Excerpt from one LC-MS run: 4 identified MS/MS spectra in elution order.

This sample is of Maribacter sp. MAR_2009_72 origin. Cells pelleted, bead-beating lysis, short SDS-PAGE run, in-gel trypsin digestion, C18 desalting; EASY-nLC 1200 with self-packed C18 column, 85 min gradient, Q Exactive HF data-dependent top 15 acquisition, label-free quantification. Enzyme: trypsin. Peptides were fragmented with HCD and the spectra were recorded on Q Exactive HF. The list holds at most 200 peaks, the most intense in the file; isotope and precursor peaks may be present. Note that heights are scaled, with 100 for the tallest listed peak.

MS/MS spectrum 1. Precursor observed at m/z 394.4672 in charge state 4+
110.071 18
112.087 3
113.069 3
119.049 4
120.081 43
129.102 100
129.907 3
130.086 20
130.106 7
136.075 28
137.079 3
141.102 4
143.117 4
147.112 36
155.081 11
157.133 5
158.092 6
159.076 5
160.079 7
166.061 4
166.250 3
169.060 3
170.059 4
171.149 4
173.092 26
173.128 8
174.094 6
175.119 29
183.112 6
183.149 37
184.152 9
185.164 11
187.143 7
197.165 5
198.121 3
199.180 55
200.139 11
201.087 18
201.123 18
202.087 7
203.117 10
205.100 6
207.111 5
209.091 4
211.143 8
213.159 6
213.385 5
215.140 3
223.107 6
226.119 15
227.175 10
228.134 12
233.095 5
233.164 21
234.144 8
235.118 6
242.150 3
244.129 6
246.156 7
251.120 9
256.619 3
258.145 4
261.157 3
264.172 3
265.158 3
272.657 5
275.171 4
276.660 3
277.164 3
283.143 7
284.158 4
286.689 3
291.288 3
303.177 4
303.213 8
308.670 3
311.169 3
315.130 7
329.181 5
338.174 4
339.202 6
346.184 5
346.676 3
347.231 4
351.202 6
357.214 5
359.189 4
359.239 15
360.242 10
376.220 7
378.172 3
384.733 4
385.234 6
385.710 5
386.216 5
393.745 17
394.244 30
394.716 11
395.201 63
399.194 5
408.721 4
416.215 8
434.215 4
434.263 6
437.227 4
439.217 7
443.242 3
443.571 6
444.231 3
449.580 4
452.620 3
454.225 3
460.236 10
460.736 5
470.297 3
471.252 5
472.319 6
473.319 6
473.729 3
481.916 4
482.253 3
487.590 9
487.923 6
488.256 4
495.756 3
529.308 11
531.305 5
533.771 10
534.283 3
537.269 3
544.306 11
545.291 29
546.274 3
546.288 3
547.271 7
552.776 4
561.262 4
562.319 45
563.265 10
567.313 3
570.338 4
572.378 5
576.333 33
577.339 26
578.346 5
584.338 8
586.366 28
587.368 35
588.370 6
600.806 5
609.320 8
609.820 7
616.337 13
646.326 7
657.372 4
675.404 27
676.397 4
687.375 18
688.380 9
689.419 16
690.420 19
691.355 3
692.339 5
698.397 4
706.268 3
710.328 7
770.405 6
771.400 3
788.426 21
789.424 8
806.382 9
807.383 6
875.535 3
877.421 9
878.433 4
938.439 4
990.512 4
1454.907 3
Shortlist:
  LDKLNLADKEGTEK isolated at M+1 (good)
Monoisotopic mass: 1572.8359 Da; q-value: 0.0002; Neutral mass: 1573.840 Da (M+1 peak)
Fragment ions: 129.102 is y1-H2O, 130.086 is y1-NH3, 130.106 is y1-H2O M+1, 147.112 is y1, 201.123 is a2, 258.145 is y2-H2O, 284.158 is b5-NH3++, 339.202 is b3-H2O, 346.184 is y6++, 357.214 is b3, 359.189 is y3-H2O, 376.220 is b7-NH3++, 384.733 is b7++, 385.234 is b7++ M+1, 416.215 is y4-H2O, 439.217 is y8++, 470.297 is b4, 487.590 is y13+++, 487.923 is y13+++ M+1, 488.256 is y13+++ M+2, 495.756 is y9++, 552.776 is y10++, 563.265 is y5, 567.313 is b5-NH3, 584.338 is b5, 600.806 is y11-NH3++, 609.320 is y11++, 609.820 is y11++ M+1, 691.355 is y6, 806.382 is y7, 807.383 is y7 M+1, 877.421 is y8, 990.512 is y9

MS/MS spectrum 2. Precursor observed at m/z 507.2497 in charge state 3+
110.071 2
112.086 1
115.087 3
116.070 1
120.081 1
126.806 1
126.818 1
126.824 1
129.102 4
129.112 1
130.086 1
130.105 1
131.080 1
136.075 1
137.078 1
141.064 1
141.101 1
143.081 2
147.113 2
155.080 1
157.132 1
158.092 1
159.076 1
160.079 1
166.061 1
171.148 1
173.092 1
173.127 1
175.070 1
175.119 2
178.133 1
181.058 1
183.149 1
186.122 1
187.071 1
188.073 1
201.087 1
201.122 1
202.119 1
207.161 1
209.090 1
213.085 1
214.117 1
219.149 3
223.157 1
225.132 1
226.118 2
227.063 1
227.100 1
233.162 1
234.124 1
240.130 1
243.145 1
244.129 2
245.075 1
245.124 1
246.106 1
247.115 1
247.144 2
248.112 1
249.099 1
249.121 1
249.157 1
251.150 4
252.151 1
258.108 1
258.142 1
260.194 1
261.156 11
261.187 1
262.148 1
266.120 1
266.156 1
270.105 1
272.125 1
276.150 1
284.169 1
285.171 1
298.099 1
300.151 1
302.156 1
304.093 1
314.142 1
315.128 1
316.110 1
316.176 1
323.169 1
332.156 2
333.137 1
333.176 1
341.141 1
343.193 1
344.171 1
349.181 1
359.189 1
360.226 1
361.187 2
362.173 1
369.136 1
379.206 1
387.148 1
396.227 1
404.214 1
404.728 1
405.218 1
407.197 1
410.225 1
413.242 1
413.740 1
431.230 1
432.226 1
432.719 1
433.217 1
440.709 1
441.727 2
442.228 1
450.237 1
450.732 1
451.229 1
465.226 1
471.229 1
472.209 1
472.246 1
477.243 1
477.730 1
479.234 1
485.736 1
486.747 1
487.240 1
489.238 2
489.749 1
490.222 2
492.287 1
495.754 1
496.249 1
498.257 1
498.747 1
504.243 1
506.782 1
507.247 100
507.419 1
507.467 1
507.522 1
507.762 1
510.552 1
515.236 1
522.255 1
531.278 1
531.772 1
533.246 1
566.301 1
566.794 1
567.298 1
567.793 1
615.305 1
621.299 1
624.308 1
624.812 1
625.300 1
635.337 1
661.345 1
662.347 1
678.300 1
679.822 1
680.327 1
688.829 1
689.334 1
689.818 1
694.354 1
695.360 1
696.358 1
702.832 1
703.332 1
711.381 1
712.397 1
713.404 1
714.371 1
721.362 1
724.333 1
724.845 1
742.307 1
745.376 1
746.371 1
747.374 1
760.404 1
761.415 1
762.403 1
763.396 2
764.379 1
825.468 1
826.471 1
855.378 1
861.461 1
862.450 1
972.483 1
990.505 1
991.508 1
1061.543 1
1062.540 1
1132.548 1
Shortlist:
  AAEDAAETVKEAGEK isolated at M+1 (firm)
Monoisotopic mass: 1517.7209 Da; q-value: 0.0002; Neutral mass: 1518.727 Da (M+1 peak)
Fragment ions: 115.087 is a2, 129.102 is y1-H2O, 130.086 is y1-NH3, 130.105 is y1-H2O M+1, 143.081 is b2, 147.113 is y1, 244.129 is a3, 258.108 is internal DAA, 258.142 is y2-H2O, 272.125 is b3, 276.150 is y2, 333.176 is y3, 369.136 is b4-H2O, 387.148 is b4, 404.214 is y4, 405.218 is y4 M+1, 431.230 is y8++, 486.747 is y9-H2O++, 487.240 is y9-NH3++, 495.754 is y9++, 515.236 is y5-H2O, 531.278 is y10++, 566.794 is y11++, 567.298 is y11++ M+1, 615.305 is y12-H2O++, 624.308 is y12++, 624.812 is y12++ M+1, 661.345 is y6, 662.347 is y6 M+1, 678.300 is b14-NH3++, 679.822 is y13-H2O++, 680.327 is y13-H2O++ M+1, 688.829 is y13++, 689.334 is y13++ M+1, 861.461 is y8, 972.483 is y9-H2O, 990.505 is y9, 991.508 is y9 M+1, 1061.543 is y10, 1062.540 is y10 M+1

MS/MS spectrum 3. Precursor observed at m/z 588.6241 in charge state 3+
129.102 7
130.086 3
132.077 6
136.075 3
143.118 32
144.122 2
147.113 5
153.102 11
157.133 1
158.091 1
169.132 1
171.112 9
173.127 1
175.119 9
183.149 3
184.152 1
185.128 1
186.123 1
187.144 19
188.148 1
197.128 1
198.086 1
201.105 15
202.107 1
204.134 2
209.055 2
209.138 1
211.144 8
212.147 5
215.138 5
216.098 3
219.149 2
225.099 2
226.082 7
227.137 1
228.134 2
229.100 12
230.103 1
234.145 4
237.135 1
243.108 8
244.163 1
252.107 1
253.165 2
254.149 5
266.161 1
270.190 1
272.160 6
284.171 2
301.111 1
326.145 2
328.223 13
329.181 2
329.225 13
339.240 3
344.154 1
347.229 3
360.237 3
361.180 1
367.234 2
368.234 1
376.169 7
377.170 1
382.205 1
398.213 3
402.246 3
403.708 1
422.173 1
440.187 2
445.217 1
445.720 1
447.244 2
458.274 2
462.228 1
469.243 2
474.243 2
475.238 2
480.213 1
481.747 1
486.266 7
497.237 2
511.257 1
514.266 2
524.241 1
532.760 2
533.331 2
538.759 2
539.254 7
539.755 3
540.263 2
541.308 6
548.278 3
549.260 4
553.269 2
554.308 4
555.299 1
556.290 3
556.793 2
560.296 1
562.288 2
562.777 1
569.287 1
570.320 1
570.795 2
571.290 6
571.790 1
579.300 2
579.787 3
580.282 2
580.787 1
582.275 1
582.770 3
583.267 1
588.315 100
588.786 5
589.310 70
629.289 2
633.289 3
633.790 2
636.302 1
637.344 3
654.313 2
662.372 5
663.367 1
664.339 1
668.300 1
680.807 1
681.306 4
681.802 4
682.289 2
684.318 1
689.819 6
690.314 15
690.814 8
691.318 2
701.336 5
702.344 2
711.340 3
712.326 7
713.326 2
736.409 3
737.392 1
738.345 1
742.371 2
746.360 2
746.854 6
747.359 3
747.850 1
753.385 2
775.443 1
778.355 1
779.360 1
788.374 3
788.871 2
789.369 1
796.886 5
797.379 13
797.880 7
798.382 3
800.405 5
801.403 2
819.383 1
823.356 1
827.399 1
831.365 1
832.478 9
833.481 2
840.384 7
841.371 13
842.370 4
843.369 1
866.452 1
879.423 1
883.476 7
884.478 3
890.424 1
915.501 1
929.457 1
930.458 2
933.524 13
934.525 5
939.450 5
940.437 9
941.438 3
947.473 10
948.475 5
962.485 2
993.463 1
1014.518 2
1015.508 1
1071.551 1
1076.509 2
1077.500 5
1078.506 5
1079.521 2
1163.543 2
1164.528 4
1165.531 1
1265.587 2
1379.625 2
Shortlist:
  GITINTSHVEYSTAN[Deamidated]R (good)
Monoisotopic mass: 1762.8486 Da; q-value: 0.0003; Protein: Elongation factor Tu (tuf, A0A1H4J9K4); Position in protein: 60-75; Neutral mass: 1762.850 Da
Fragment ions: 136.075 is Imm-Y, 143.118 is a2, 144.122 is a2 M+1, 153.102 is b2-H2O, 158.091 is y1-NH3, 171.112 is b2, 175.119 is y1, 244.163 is a3, 254.149 is b3-H2O, 272.160 is b3, 326.145 is internal TSH, 328.223 is internal ITI, 329.181 is internal TIN, 344.154 is y3-NH3, 361.180 is y3, 367.234 is b4-H2O, 403.708 is b8-H2O++, 440.187 is internal NTSH, 462.228 is y4, 539.254 is y9++, 539.755 is y9++ M+1, 549.260 is y5, 582.770 is y10++, 583.267 is y10++ M+1, 633.289 is y11++, 633.790 is y11++ M+1, 681.306 is y12-H2O++, 681.802 is y12-H2O++ M+1, 690.314 is y12++, 690.814 is y12++ M+1, 691.318 is y12++ M+2, 712.326 is y6, 713.326 is y6 M+1, 738.345 is y13-NH3++, 746.854 is y13++, 747.359 is y13++ M+1, 788.374 is y14-H2O++, 788.871 is y14-H2O++ M+1, 789.369 is y14-H2O++ M+2, 797.379 is y14++, 797.880 is y14++ M+1, 798.382 is y14++ M+2, 823.356 is y7-H2O, 841.371 is y7, 842.370 is y7 M+1, 843.369 is y7 M+2, 940.437 is y8, 941.438 is y8 M+1, 1077.500 is y9, 1078.506 is y9 M+1, 1164.528 is y10, 1165.531 is y10 M+1, 1265.587 is y11, 1379.625 is y12

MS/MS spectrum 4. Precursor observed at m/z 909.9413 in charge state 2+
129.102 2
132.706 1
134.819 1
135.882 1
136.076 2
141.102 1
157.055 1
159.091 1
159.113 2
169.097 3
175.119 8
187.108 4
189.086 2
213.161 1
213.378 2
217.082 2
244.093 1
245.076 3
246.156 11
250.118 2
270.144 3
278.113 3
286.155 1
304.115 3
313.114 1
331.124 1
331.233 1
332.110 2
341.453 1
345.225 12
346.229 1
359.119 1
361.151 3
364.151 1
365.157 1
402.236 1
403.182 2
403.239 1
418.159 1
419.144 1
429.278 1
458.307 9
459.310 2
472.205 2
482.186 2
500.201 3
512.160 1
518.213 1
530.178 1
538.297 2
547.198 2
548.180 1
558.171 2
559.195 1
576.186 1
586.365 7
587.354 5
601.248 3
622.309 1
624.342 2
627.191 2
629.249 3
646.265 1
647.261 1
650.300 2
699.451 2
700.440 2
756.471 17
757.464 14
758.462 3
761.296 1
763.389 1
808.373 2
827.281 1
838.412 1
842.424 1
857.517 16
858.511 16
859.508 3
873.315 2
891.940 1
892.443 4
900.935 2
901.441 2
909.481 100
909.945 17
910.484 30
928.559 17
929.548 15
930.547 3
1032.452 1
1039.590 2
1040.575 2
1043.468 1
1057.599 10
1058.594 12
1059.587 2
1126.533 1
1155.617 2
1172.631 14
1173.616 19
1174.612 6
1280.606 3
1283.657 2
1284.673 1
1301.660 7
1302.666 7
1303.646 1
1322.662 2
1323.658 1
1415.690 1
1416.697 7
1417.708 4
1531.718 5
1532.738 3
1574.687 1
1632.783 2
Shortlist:
  VSTDN[Deamidated]EDEATGLQIVAR (firm)
Monoisotopic mass: 1817.8643 Da; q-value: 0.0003; Protein: Chaperonin GroEL (groEL, A0ABY0TZC6); Position in protein: 429-445; Neutral mass: 1817.868 Da
Fragment ions: 159.113 is a2, 169.097 is b2-H2O, 175.119 is y1, 187.108 is b2, 189.086 is internal ST, 213.161 is internal IV, 217.082 is internal TD, 245.076 is internal N[Deamidated]E, 246.156 is y2, 270.144 is b3-H2O, 304.115 is internal STD, 332.110 is internal TDN[Deamidated], 345.225 is y3, 346.229 is y3 M+1, 403.182 is b4, 458.307 is y4, 459.310 is y4 M+1, 500.201 is b5-H2O, 518.213 is b5, 586.365 is y5, 629.249 is b6-H2O, 699.451 is y6, 756.471 is y7, 808.373 is y15-NH3++, 857.517 is y8, 873.315 is b8-H2O, 900.935 is precursor-H2O++, 901.441 is precursor-H2O++ M+1, 909.945 is precursor++, 928.559 is y9, 1039.590 is y10-H2O, 1040.575 is y10-NH3, 1057.599 is y10, 1058.594 is y10 M+1, 1172.631 is y11, 1283.657 is y12-H2O, 1301.660 is y12, 1302.666 is y12 M+1, 1416.697 is y13, 1417.708 is y13 M+1, 1531.718 is y14, 1632.783 is y15